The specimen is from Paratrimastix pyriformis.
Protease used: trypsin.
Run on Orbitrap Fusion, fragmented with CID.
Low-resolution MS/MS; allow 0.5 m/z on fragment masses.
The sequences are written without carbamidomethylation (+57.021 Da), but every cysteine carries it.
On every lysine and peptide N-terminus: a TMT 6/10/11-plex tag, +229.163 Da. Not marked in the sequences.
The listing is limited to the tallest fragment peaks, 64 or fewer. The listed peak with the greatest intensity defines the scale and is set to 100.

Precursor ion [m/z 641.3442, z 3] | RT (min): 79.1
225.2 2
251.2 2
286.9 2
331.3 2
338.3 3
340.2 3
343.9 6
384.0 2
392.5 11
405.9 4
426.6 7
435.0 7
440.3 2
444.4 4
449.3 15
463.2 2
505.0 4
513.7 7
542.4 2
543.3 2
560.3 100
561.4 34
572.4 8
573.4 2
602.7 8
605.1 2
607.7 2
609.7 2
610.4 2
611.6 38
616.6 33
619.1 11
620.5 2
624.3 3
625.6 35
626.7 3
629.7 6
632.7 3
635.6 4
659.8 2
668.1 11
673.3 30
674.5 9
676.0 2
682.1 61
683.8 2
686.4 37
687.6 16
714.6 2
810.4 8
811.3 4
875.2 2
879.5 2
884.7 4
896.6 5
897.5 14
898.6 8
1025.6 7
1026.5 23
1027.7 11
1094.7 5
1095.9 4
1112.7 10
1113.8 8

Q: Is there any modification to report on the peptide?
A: Negative.

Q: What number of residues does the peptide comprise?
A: Number of residues: 15.

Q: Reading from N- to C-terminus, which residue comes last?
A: Arginine, written R.

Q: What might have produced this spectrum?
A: TIQNPIESHLPAGCR
Posterior probability: 0.99
Other possibilities: nothing close

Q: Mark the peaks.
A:
| m/z | ion |
|---|---|
| 392.5 | b5²⁺ |
| 405.9 | y7²⁺ |
| 440.3 | y8-H2O²⁺ |
| 444.4 | b2 |
| 449.3 | y8²⁺ |
| 560.3 | y5 |
| 561.4 | y5+i |
| 572.4 | b3 |
| 573.4 | b3+i |
| 616.6 | b9-H2O²⁺ |
| 619.1 | y11²⁺ |
| 625.6 | b9²⁺ |
| 673.3 | y6 |
| 674.5 | y6+i |
| 676.0 | y12²⁺ |
| 682.1 | b10²⁺ |
| 686.4 | b4 |
| 687.6 | b4+i |
| 810.4 | y7 |
| 811.3 | y7+i |
| 896.6 | b6 |
| 897.5 | y8 |
| 898.6 | y8+i |
| 1025.6 | b7 |
| 1026.5 | y9 |
| 1027.7 | y9+i |
| 1094.7 | b8-H2O |
| 1095.9 | b8-H2O+i |
| 1112.7 | b8 |
| 1113.8 | b8+i |

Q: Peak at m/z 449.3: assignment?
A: Identity of m/z 449.3: y8²⁺ - the last 8 residues (SHLPAGCR), charge 2+.